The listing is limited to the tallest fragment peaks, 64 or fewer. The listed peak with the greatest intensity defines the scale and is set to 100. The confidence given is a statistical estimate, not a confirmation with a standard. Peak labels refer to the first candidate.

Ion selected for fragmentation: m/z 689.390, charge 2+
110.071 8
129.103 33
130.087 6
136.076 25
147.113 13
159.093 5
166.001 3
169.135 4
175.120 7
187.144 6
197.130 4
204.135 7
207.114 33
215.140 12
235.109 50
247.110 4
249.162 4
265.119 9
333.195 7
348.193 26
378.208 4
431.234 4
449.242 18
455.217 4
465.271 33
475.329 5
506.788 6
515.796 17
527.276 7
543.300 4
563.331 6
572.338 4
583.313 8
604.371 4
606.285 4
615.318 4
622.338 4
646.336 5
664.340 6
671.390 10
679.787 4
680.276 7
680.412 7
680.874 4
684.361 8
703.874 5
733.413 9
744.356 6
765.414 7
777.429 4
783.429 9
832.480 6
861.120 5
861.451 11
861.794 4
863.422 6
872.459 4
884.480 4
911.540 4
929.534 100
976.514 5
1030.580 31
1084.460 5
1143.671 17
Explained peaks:
147.113  y(1)+
475.329  y(4)+
604.371  y(5)+
733.413  y(6)+
832.480  y(7)+
929.534  y(8)+
465.271  y(8)++
1030.580  y(9)+
515.796  y(9)++
1143.671  y(10)+
572.338  y(10)++
235.109  b(2)+
348.193  b(3)+
449.242  b(4)+
129.103  y(1)-H2O+
130.087  y(1)-NH3+
506.788  y(9)-H2O++
563.331  y(10)-H2O++
431.234  b(4)-H2O+
207.114  a(2)+
680.874  precursor-NH3++
169.135  int(PV-CO)
187.144  int(LT-CO)
197.130  int(PV)
215.140  int(LT)
455.217  int(PVEE)
583.313  int(PVEEK)
684.361  int(PVEEKT)
136.076  immonium Y
Candidate sequences:
1. AYLTPVEEKTVK: 99%
Bonds covered: 8 of 11 | Protein: DUF465 domain-containing protein (DVU_1375, Q72CA8) | Location: 40-51 | Taxon: Nitratidesulfovibrio vulgaris | Neutral mass: 1376.765 Da

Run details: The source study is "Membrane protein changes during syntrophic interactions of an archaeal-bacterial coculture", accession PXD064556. Organisms in this study: Nitratidesulfovibrio vulgaris str. Hildenborough and Methanococcus maripaludis S2. Sample details: material: whole cells; medium: CCMA medium, anaerobic, 37 °C; time: stationary phase. Enzyme used for proteolysis: trypsin. The instrument in this experiment was Orbitrap Exploris 480; ions were fragmented by HCD.